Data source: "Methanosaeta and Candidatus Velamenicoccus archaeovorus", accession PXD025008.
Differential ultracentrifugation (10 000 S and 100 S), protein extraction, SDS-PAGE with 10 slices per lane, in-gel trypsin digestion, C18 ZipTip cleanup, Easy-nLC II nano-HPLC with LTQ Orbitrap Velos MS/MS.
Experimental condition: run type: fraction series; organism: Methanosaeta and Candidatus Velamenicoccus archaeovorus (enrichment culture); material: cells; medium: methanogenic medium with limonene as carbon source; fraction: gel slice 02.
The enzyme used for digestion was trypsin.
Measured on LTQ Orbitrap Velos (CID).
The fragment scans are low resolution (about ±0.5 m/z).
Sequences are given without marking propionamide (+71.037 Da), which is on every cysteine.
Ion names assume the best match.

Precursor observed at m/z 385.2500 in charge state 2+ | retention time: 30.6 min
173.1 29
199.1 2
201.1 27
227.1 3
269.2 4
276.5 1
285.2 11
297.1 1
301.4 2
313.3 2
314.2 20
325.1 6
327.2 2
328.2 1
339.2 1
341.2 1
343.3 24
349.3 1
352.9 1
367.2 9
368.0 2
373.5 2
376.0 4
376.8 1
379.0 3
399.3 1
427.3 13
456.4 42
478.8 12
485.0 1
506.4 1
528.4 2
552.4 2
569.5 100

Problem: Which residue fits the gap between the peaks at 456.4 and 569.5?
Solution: The gap is 113.1, which matches leucine or isoleucine (L/I), residue mass 113.1.

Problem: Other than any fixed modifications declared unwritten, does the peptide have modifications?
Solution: No modification to report.

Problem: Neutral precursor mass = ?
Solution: 768.485 Da, obtained as 2 × (m/z − 1.00728).

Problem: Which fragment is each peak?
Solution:
- y5, 569.5
- y4, 456.4
- a2, 173.1
- b2, 201.1
- y3, 343.3
- b3, 314.2
- b4, 427.3
- y5++, 285.2

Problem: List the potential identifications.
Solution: SLIIPAR, probability 95%